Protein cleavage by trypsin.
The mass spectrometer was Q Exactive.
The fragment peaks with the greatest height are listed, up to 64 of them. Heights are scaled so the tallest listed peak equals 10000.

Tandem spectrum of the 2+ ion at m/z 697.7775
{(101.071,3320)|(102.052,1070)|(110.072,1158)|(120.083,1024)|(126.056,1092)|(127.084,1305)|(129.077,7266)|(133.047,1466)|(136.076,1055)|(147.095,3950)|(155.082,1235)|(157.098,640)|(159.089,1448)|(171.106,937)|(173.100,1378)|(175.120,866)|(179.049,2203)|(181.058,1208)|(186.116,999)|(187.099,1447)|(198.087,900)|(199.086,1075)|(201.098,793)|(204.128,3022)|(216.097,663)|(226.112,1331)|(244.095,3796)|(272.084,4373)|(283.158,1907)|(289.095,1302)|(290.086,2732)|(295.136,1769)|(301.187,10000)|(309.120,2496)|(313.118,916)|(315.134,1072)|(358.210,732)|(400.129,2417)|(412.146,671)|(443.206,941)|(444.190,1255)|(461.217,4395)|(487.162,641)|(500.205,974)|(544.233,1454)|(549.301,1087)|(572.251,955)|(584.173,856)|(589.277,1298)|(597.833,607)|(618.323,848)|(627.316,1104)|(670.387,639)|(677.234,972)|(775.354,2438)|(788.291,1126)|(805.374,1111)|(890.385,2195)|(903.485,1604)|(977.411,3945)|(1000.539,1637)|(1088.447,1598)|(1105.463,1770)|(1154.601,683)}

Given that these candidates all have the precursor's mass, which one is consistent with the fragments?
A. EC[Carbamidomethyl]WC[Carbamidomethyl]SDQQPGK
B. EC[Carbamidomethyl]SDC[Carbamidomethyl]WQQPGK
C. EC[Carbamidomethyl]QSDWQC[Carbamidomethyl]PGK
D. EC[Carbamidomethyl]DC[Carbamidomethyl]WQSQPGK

C; EC[Carbamidomethyl]QSDWQC[Carbamidomethyl]PGK. Looking at matched b and y ions, we get 3 for A, 3 for B, 9 for C and 3 for D.

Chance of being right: 99%
Fragment matches: 101.071 [imm(Q)] | 159.089 [imm(W)] | 290.086 [b2] | 295.136 [y5^2] | 301.187 [y3] | 400.129 [b3-H2O] | 443.206 [y4-H2O] | 444.190 [y4-NH3] | 461.217 [y4] | 487.162 [b4-H2O] | 544.233 [y9-H2O^2] | 572.251 [y5-NH3] | 589.277 [y5] | 775.354 [y6] | 890.385 [y7] | 977.411 [y8] | 1088.447 [y9-NH3] | 1105.463 [y9]